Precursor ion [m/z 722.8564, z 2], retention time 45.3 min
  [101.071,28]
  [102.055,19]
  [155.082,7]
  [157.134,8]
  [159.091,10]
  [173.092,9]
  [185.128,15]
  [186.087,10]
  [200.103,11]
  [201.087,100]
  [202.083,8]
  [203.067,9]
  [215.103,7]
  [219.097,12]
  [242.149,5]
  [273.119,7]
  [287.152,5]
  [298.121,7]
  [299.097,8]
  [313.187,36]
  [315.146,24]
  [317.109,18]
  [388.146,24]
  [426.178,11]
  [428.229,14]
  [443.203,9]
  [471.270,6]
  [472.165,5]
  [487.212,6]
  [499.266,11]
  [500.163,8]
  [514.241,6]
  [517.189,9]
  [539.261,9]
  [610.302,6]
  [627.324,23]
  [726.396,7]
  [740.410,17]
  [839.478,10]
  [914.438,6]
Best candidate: IAQWQLVDSNAEA, confident, 99%
Formula: C63H97N17O22
Calculated monoisotopic mass: 1443.6994 Da
Precursor error: -0.8 ppm
Matched intensity: 85%
Bond coverage: 7 of 12
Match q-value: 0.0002
From protein: Soluble lytic murein transglycosylase SdpA (sdpA, A0A0H3C7P1)
Protein positions: 89-101
Organism: Caulobacter vibrioides
Observed mass: 1443.698 Da
Cleavage: one end was not made by the enzyme
Stretches of unproven order: I1-A2, D8-A11, E12-A13
Peaks accounted for:
y2	219.097
b2	185.128
b3	313.187
b4	499.266
b5	627.324
b6	740.410
b7	839.478
y2-H2O	201.087
b5-NH3	610.302
a2	157.134
a4	471.270
internal-NA	186.087
internal-AQ	200.103
internal-SN	202.083
internal-DS	203.067
internal-VD	215.103
internal-QL	242.149
internal-SNA	273.119
internal-QW-CO	287.152
internal-DSN-H2O	299.097
internal-QW	315.146
internal-DSN	317.109
internal-DSNA	388.146
internal-WQL	428.229
internal-QWQ	443.203
internal-AQWQ	514.241
imm(Q)	101.071
imm(E)	102.055
imm(W)	159.091

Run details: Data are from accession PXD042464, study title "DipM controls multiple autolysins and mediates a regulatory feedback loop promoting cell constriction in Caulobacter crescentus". organism=Caulobacter vibrioides. Conditions of this sample: strain: NA1000 derivative; material: cells; extract: anti-FLAG co-immunoprecipitation after formaldehyde crosslinking. Digest: trypsin. Fragment spectra were generated by HCD and measured on Q Exactive Plus.